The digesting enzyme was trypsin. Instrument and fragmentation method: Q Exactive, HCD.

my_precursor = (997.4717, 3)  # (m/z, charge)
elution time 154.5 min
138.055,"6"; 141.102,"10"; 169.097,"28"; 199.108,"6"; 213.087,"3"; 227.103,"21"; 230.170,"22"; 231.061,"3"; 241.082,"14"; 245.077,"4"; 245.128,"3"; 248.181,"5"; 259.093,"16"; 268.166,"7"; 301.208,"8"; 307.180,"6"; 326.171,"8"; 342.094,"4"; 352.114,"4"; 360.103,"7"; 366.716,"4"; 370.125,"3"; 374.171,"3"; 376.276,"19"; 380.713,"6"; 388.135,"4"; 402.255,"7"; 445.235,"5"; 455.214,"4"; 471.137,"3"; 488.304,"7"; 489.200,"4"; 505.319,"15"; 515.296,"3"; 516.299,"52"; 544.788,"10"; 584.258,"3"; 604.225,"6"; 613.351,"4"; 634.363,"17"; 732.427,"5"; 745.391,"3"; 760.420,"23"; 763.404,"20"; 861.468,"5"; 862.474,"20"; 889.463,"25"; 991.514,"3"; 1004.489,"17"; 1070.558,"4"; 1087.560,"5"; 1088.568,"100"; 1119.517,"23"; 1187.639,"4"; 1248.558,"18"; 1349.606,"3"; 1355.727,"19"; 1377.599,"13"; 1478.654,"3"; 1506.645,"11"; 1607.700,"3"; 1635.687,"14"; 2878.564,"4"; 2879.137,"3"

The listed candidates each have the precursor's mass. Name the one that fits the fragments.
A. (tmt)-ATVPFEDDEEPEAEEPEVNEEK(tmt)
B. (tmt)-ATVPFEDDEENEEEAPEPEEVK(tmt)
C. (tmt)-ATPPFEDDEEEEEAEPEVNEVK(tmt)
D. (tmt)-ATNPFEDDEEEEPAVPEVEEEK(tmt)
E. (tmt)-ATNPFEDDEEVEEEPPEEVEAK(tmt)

D
Counting the matched b and y ions gives 5 for A, 3 for B, 3 for C, 22 for D and 11 for E.

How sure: 99%
Peak labels:
int PA-CO: 141.102
int PA: 169.097
int EP-CO: 199.108
int EP: 227.103
intact tag: 230.170
int DD: 231.061
int EE-H2O: 241.082
int ED: 245.077
int PF: 245.128
int EE: 259.093
int PAV: 268.166
b1: 301.208
int VPE: 326.171
int EDD-H2O: 342.094
int EDD: 360.103
int EEE-H2O: 370.125
int PFE: 374.171
y1: 376.276
int EEE: 388.135
b2: 402.255
int PEVE: 455.214
a3: 488.304
int PFED: 489.200
y2: 505.319
b3: 516.299
y7++: 544.788
int PEVEE: 584.258
int PFEDD: 604.225
b4: 613.351
y3: 634.363
a5: 732.427
y4-H2O: 745.391
b5: 760.420
y4: 763.404
a6: 861.468
y5: 862.474
b6: 889.463
y6: 991.514
b7: 1004.489
y7-H2O: 1070.558
y7: 1088.568
b8: 1119.517
y8: 1187.639
b9: 1248.558
a10: 1349.606
y10: 1355.727
b10: 1377.599
a11: 1478.654
b11: 1506.645
a12: 1607.700
b12: 1635.687